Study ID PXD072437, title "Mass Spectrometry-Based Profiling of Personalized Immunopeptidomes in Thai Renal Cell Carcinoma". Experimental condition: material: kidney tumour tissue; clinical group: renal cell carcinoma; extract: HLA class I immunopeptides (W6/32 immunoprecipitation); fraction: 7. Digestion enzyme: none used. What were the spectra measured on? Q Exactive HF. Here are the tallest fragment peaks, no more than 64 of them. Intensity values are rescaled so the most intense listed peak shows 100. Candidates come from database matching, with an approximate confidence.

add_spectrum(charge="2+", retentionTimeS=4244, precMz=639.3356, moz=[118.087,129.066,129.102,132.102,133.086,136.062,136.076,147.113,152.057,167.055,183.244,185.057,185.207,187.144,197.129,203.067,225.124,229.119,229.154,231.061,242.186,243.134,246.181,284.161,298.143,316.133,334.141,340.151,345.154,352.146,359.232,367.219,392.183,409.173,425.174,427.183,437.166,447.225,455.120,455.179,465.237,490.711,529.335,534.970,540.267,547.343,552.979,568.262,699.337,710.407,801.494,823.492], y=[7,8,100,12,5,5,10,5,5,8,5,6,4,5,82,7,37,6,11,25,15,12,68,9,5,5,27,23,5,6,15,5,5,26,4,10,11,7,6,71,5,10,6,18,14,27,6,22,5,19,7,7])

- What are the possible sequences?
  [-17.0265]-QIDDLYSTIKV
Certainty: 0.99

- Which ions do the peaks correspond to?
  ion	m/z
y1	118.087
imm(Y)	136.076
a2	197.129
internal DD-28	203.067
b2	225.124
internal ID	229.119
y2-17	229.154
internal DD	231.061
internal IK	242.186
y2	246.181
b3	340.151
internal DLY	392.183
a4	427.183
b4-18	437.166
b4	455.179
internal LYST	465.237
y5-18	529.335
a5	540.267
y5	547.343
b5	568.262
y6	710.407
y7	823.492

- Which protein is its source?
  Long-chain-fatty-acid--CoA ligase 1 (ACSL1, P33121), residues 688 to 698.

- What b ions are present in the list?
  b2, b3, b4 and b5.

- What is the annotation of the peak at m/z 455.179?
  m/z 455.179, ion b4, the first 4 residues (QIDD), charge 1+.